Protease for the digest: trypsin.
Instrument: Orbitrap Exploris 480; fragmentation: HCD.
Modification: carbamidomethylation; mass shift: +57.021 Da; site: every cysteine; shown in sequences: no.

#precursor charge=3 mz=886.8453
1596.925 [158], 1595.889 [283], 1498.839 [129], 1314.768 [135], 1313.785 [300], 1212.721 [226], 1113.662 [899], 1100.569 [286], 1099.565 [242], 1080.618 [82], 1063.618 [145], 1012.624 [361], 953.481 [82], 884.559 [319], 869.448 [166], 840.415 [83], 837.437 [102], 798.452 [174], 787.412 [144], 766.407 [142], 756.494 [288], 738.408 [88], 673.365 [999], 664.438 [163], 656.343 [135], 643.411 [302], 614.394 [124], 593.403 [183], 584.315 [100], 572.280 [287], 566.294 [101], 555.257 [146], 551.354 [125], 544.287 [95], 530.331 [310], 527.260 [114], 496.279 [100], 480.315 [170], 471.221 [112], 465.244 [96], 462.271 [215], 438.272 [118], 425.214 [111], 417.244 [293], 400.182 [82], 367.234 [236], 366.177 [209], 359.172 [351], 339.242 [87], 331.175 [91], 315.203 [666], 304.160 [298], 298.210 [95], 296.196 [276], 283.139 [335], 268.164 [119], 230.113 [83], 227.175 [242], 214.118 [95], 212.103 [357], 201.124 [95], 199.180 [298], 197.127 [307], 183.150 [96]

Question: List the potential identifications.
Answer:
  LIAPVVAPSSGAPGQTVTQQLLLIER [confident, 99%]

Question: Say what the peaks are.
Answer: y2+ = 304.160; y3+ = 417.244; y4+ = 530.331; y5+ = 643.411; y6+ = 756.494; y7+ = 884.559; y8+ = 1012.624; y9+ = 1113.662; y10+ = 1212.721; y11+ = 1313.785; y13+ = 1498.839; y14+ = 1595.889; y14++ = 798.452; b2+ = 227.175; b3+ = 298.210; b6+ = 593.403; b7+ = 664.438; b12+ = 1063.618; a2+ = 199.180; internal-APV = 268.164; internal-PGQ = 283.139; internal-PVV = 296.196; internal-APVV = 367.234; internal-PSSGA = 400.182